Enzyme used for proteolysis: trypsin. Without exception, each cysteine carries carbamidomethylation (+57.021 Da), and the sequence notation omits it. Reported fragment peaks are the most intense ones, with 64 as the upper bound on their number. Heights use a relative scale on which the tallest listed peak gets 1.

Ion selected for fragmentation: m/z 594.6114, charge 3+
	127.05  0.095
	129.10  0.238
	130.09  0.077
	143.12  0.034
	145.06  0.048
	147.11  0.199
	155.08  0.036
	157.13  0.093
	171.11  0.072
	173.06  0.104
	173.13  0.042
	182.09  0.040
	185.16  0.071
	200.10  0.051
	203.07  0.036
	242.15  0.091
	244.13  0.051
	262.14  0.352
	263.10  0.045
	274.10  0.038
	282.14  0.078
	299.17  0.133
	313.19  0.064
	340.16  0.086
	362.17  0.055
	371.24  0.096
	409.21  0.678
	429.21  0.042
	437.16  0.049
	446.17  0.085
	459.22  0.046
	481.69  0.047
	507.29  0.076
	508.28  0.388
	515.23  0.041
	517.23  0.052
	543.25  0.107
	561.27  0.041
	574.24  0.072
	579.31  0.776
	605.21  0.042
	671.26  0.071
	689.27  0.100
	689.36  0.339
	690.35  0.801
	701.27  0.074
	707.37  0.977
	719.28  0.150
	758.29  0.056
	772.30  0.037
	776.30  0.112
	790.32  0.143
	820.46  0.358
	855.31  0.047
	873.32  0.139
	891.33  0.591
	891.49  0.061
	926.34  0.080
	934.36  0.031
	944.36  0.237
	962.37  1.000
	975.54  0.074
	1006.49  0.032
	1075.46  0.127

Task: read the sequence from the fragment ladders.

The precursor ion (m/z 594.6114, charge 3+) has a neutral mass of 1780.812 Da.

y series, C-terminal residue first, counted from water plus a proton (19.018):
y1 147.11: +128.09 = K
y2 262.14: +115.03 = D
y3 409.21: +147.07 = F
y4 508.28: +99.07 = V
y5 579.31: +71.03 = A
y6 707.37: +128.06 = Q
y7 820.46: +113.09 = L/I
y8 891.49: +71.03 = A
MH+ minus the last y ion: 890.33 = a gap (residues unknown)

b series (read from the N-terminus; start 1.007, a proton):
b2 173.06: +172.05 = perhaps D + G (order unknown)
b ion 459.22: +286.16 = a gap (residues unknown)
b ion 574.24: +115.02 = D
b ion 689.27: +115.03 = D
b ion 776.30: +87.03 = S
b ion 891.33: +115.03 = D
b ion 962.37: +71.04 = A
b ion 1075.46: +113.09 = L/I

The steps fix {172.05}{286.16}DDSDALQAVFDK, where a mass stands for residues that they leave open. Mass does not tell L from I, so L stands for either.

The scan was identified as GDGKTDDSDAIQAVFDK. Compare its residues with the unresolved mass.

172.05 Da is GD, whose residues add up to 172.048.
286.16 Da is GKT, whose residues add up to 286.164.
Whole peptide: calculated 1780.812 Da, measured 1780.812.

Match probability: 99%
Fragment ions: 129.10 -> y1-H2O | 130.09 -> y1-NH3 | 143.12 -> int AV-CO | 145.06 -> a2 | 147.11 -> y1 | 171.11 -> int AV | 173.06 -> b2 | 200.10 -> int QA | 203.07 -> int DS | 242.15 -> int IQ | 244.13 -> y2-H2O | 262.14 -> y2 | 263.10 -> int FD | 274.10 -> int SDA | 299.17 -> int QAV | 313.19 -> int AIQ | 340.16 -> b4-H2O | 362.17 -> int VFD | 409.21 -> y3 | 437.16 -> b9-H2O²⁺ | 446.17 -> b9²⁺ | 459.22 -> b5 | 481.69 -> b10²⁺ | 508.28 -> y4 | 574.24 -> b6 | 579.31 -> y5 | 671.26 -> b7-H2O | 689.27 -> b7 | 689.36 -> y6-H2O | 690.35 -> y6-NH3 | 707.37 -> y6 | 758.29 -> b8-H2O | 776.30 -> b8 | 820.46 -> y7 | 873.32 -> b9-H2O | 891.33 -> b9 | 891.49 -> y8 | 944.36 -> b10-H2O | 962.37 -> b10 | 1075.46 -> b11